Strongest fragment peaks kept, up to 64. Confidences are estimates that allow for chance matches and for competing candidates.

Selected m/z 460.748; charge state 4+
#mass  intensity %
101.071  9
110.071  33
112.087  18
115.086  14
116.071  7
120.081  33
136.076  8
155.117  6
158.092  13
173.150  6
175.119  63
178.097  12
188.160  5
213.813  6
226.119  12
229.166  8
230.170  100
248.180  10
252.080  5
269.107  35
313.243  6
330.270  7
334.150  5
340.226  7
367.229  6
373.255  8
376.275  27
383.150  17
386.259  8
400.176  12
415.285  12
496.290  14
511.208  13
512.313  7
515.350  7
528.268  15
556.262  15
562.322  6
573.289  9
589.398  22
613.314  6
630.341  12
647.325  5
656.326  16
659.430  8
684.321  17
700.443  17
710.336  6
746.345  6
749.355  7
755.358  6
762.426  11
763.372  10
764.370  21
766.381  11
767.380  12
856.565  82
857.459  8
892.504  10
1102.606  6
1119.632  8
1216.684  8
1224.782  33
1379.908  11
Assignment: MHNQIPQVTSDGK[+229.1629]R
Confidence: 0.99
PTMs: a TMT 6/10/11-plex tag on K13; Formula: C74[13C]4H131N24[15N]O24S; Backbone bonds with an ion: 9 of 13; Source protein: ATP-dependent RNA helicase DDX1 (DDX1, Q92499); Measured neutral mass: 1838.963 Da
Fragment ions: 101.071 -> immonium Q; 110.071 -> immonium H; 112.087 -> immonium R-NH3; 158.092 -> y(1)-NH3; 175.119 -> y(1); 230.170 -> intact tag; 269.107 -> b(2); 383.150 -> b(3); 496.290 -> y(7)^2; 511.208 -> b(4); 515.350 -> y(2)-NH3; 589.398 -> y(3); 892.504 -> y(6); 1102.606 -> y(8)-NH3; 1119.632 -> y(8); 1216.684 -> y(9)

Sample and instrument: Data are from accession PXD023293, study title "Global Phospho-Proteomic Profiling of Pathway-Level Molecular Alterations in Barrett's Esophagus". The sample was prepared from Homo sapiens. Recorded for this sample: material: esophageal biopsy; multiplexed: Barrett's esophagus, paired adjacent normal and non-Barrett's control biopsies. Proteolytic enzyme: trypsin. Which instrument? Q Exactive HF-X. Fragments with a clear isotope pattern were recalculated as singly charged ions.